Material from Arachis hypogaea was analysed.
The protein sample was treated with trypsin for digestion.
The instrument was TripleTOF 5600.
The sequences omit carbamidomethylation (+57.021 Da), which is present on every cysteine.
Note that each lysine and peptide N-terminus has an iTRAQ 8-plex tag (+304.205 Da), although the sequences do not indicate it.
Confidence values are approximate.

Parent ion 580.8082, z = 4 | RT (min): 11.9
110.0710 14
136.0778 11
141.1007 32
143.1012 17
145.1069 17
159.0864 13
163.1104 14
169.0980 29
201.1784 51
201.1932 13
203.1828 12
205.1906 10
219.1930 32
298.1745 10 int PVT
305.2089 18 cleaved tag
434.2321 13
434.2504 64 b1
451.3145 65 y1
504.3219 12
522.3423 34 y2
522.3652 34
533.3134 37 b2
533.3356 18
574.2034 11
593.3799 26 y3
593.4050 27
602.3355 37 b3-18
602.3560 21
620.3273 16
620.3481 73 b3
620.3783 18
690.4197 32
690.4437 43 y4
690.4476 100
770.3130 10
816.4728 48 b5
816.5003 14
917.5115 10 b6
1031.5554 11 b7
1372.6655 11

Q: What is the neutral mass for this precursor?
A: A neutral mass of 2319.204 Da follows from (m/z − 1.00728) × 4.

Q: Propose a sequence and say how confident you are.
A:
* EVSPVTNDGADAAVPAAK (secure, 99%)

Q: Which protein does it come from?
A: Glucose-6-phosphate isomerase (Ahy_A08g038524, A0A445BTQ1), residues 590 to 607.

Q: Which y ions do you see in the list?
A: y1, y2, y3 and y4.

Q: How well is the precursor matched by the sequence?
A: From the calculated m/z, 580.8206, an error of -21.3 ppm follows.